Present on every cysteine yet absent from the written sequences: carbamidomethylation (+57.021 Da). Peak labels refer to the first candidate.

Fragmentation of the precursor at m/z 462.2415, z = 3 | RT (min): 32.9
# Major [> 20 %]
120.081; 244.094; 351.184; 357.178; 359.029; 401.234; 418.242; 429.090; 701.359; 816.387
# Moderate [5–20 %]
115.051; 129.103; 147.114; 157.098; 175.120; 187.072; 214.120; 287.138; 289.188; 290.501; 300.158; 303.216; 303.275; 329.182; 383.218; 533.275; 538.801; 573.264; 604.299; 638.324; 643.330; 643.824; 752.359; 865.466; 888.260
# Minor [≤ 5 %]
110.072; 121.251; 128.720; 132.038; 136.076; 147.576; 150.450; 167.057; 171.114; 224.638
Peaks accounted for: 147.11 is y1 +K, 303.22 is y2 +R, 418.24 is y3 +D, 533.28 is y4 +D, 604.30 is y5 +A, 701.36 is y6 +P, 351.18 is y6^2+, 816.39 is y7 +D, 643.33 is y12^2+, 157.10 is b2 +VG, 214.12 is b3 +G, 129.10 is a2, 115.05 is int GG, 187.07 is int GE, 244.09 is int GGE, 300.16 is int GEL, 357.18 is int GGEL
Assignment: VGGELIDPADDRK
Probability correct: 99%
Runners-up: n/a
Formula: C58H97N17O22
Theoretical neutral mass: 1383.6994 Da
Share of listed intensity explained: 55%
Bonds covered: 10 of 12
Protein: Ubiquitin carboxyl-terminal hydrolase 9X (USP9X, Q93008)
Location: 936-948
Taxon: Homo sapiens
Precursor neutral mass: 1383.703 Da

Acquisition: Species of origin: Homo sapiens. The fragments were produced by HCD.